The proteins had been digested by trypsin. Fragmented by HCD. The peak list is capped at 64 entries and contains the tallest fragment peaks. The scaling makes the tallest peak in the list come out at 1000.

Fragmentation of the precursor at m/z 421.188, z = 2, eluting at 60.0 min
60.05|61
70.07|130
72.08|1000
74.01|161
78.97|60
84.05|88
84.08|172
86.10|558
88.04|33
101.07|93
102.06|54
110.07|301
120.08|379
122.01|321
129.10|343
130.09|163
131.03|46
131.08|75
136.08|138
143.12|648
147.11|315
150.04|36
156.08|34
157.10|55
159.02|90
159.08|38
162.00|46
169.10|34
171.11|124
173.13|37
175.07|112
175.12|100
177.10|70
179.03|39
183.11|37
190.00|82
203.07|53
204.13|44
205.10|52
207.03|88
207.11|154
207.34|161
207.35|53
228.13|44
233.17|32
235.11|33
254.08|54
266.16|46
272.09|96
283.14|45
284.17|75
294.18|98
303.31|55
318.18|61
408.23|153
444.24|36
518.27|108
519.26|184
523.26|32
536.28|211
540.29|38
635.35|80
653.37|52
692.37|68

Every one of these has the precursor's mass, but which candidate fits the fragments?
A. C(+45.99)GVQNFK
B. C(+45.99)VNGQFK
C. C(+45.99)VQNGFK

The answer is A.

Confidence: 0.99
Labelled peaks:
| m/z | ion |
|---|---|
| 147.11 | y1 |
| 294.18 | y2 |
| 408.23 | y3 |
| 536.28 | y4 |
| 635.35 | y5 |
| 318.18 | y5++ |
| 692.37 | y6 |
| 207.03 | b2 |
| 129.10 | y1-H2O |
| 130.09 | y1-NH3 |
| 518.27 | y4-H2O |
| 519.26 | y4-NH3 |
| 122.01 | a1 |
| 179.03 | a2 |
| 72.08 | immonium V |
| 84.05 | immonium Q-NH3 |
| 84.08 | immonium K-NH3 |
| 101.07 | immonium Q |
| 120.08 | immonium F |